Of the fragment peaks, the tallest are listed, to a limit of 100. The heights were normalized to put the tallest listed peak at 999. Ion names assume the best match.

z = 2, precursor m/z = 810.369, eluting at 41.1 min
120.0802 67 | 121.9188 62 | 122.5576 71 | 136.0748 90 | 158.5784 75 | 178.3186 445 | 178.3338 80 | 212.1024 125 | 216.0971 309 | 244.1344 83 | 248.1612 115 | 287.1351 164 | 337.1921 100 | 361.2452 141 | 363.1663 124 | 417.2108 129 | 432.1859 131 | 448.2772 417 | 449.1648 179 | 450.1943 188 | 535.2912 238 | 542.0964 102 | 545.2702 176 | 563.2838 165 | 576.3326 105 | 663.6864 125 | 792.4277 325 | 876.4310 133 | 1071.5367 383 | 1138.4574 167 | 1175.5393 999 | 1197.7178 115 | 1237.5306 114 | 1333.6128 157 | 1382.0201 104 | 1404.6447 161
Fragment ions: y7 = 876.4310, y10 = 1175.5393, y12 = 1333.6128, y13 = 1404.6447, b2 = 216.0971, b3 = 287.1351
Candidate peptides:
* TNASAPSDLSTTC(nem)AR (confidence 90%)
Mods: N-ethylmaleimide on C13
Monoisotopic mass: 1618.7257 Da
Share of listed intensity explained: 29%
Protein: Uncharacterized protein (FGENESH: predicted gene_6.268, A0A0K3CG40)
Protein's organism: Rhodotorula toruloides
Neutral mass: 1618.723 Da

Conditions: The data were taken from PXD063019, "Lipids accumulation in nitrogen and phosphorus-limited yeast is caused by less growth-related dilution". Organisms in this study: Yarrowia lipolytica and Rhodotorula toruloides. The digesting enzyme was trypsin. Fragmentation was carried out by HCD.